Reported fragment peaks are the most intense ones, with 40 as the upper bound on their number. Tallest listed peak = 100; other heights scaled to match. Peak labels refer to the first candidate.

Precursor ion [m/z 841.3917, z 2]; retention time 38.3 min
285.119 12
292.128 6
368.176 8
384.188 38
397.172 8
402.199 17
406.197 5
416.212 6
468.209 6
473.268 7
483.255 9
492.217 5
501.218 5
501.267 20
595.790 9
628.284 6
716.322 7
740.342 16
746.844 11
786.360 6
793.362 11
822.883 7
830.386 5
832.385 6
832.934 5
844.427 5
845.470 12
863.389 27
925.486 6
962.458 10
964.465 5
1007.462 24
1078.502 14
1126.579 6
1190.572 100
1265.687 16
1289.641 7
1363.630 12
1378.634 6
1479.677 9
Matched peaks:
* 716.322 = y6
* 863.389 = y7 +F
* 962.458 = y8 +V
* 1378.634 = y12
* 1479.677 = y13 +T
* 740.342 = y13²⁺
* 492.217 = b5
* 832.385 = p-H2O²⁺
Call: TTTGMDLVFSHESEK
Estimated probability: 99%
Formula: C71H112N18O27S
Mass error: +1.4 ppm
Explained intensity: 17%
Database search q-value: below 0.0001
Stretches of unproven order: G4-M5, D6-L7, S10-K15

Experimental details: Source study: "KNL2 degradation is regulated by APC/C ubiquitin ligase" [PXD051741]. The sample was sourced from Arabidopsis thaliana. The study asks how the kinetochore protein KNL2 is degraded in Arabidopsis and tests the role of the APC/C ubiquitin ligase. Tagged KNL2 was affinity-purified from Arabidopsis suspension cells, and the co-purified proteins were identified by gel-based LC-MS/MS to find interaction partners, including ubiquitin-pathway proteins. Conditions of this sample: extract: IgG bead affinity purification, in-gel tryptic digest. The peptides come from proteins digested with trypsin. Data were collected on maXis.